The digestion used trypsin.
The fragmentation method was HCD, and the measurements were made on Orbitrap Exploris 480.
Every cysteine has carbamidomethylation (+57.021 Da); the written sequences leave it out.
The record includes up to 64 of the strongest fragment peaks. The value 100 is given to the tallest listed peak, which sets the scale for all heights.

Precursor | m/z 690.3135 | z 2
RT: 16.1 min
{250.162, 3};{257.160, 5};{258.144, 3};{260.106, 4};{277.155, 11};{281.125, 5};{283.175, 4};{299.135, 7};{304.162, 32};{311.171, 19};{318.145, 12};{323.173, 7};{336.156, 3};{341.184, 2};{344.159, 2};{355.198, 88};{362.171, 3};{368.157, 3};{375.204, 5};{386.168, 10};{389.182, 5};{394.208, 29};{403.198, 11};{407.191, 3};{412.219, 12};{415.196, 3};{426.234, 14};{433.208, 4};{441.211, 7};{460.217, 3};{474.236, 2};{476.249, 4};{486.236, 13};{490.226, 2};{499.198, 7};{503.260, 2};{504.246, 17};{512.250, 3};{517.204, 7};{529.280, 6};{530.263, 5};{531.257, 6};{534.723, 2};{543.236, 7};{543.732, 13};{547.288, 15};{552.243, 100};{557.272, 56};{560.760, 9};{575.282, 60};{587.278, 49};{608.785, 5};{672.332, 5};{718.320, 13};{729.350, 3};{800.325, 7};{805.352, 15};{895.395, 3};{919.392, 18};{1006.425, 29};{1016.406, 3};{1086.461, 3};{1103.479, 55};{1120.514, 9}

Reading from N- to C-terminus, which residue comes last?
Arginine, written R.

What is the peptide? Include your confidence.
YLPSNSMPADER 0.99

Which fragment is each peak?
y10^2+ at 552.24; b5 at 575.28; b5-H2O at 557.27; y10 at 1103.48; y5 at 587.28; y2 at 304.16; y9 at 1006.43; y8 at 919.39; a5 at 547.29; y7 at 805.35; y10-NH3^2+ at 543.73; y6 at 718.32; int. LPSN at 412.22; b2 at 277.16; int. PSNS at 386.17; y10-H2O^2+ at 543.24; int. PSNSM at 517.20; int. PSN at 299.14; int. PSN-H2O at 281.13; y11^2+ at 608.79; y10-NH3 at 1086.46; y4 at 490.23